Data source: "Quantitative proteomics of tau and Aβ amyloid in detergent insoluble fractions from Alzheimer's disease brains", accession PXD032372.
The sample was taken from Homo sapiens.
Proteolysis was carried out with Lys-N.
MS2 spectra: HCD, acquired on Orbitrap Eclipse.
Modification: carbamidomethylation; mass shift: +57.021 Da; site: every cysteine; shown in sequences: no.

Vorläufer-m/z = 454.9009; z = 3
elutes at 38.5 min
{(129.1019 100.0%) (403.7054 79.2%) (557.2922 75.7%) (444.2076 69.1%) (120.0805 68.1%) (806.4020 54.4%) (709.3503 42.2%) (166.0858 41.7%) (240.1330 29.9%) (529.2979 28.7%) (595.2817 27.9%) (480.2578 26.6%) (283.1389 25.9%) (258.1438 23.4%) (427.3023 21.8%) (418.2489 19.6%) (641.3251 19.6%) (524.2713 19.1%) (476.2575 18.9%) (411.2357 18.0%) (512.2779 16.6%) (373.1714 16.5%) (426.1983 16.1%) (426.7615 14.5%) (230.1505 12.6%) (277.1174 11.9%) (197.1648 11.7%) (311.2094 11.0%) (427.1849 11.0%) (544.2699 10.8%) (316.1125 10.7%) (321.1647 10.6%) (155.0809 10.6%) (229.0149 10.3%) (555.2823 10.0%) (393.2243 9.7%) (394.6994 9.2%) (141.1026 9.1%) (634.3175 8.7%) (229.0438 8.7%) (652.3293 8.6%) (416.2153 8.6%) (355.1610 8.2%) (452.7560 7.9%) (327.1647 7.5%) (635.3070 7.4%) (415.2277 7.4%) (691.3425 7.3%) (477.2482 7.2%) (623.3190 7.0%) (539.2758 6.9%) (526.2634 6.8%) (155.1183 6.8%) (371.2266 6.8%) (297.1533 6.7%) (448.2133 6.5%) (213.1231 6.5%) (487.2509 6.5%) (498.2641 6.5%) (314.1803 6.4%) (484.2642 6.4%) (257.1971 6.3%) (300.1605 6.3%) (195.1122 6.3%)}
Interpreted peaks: y(1) (166.0858) | y(4) (524.2713) | y(5) (652.3293) | y(6) (709.3503) | y(7) (806.4020) | y(7)++ (403.7054) | b(2) (258.1438) | b(3) (373.1714) | b(4) (444.2076) | b(5) (557.2922) | b(9)++ (484.2642) | y(2)-H2O (277.1174) | y(5)-H2O (634.3175) | y(5)-NH3 (635.3070) | y(6)-H2O (691.3425) | y(7)-H2O++ (394.6994) | y(9)-NH3++ (487.2509) | y(10)-H2O++ (544.2699) | b(2)-H2O (240.1330) | b(3)-H2O (355.1610) | b(4)-H2O (426.1983) | b(4)-NH3 (427.1849) | a(2) (230.1505) | a(4) (416.2153) | a(5) (529.2979) | internal-PG (155.0809) | internal-PGQ (283.1389) | internal-GQK (314.1803) | internal-EDA (316.1125) | internal-PGQK (411.2357) | internal-GQKT (415.2277) | internal-PGQKTE (641.3251) | imm(F) (120.0805)
Potential peptides:
1. KEDALPGQKTEF - 99%
Mods: none | Calculated mass: 1361.6827 Da | Share of listed intensity explained: 65% | Protein match: Basigin (BSG, P35613)